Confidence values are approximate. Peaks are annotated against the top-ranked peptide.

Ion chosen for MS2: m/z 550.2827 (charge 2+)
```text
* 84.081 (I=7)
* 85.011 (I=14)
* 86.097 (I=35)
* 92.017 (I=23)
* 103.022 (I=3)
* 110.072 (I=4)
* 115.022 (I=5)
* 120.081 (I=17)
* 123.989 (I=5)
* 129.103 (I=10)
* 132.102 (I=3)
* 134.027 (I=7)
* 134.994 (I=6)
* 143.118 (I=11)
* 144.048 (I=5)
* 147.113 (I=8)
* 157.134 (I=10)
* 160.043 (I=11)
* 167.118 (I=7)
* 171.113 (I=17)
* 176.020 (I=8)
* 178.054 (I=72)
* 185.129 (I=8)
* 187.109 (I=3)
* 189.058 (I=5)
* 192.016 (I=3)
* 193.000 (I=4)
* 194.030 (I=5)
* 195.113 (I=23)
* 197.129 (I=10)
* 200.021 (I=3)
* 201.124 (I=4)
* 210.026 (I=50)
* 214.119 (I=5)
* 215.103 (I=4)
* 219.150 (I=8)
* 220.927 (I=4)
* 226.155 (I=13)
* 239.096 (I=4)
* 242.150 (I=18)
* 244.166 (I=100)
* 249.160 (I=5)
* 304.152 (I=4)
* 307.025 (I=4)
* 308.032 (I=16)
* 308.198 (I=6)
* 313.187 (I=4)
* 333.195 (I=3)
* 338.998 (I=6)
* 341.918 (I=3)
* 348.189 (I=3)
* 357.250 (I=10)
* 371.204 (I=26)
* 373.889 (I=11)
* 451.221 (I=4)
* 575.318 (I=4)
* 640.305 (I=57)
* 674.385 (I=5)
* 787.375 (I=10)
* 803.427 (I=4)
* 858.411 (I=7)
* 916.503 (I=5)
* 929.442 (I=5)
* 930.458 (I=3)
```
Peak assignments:
ion	m/z
Imm-F	120.081
a(2)	143.118
b(2)	171.113
int AAA	214.119
b(3)	242.150
b(4)	313.187
y(3)	371.204
y(6)	640.305
y(7)	787.375
y(8)	858.411
y(9)	929.442
Hits:
1. VAAAFPGDVD(-18.01)R (confidence 85%)
Modifications: dehydration on D10 | Formula: C49H74N14O15 | Mass error: +4.6 ppm | Share of listed intensity explained: 23% | Bond coverage: 5 of 10 | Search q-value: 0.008 | Neutral mass: 1098.551 Da

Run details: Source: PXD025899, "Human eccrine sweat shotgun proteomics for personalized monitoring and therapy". The sample is from Homo sapiens. The digestion used trypsin. Source instrument: Q Exactive Plus. Fragment m/z values are singly charged equivalents where a charge could be assigned, and as recorded otherwise.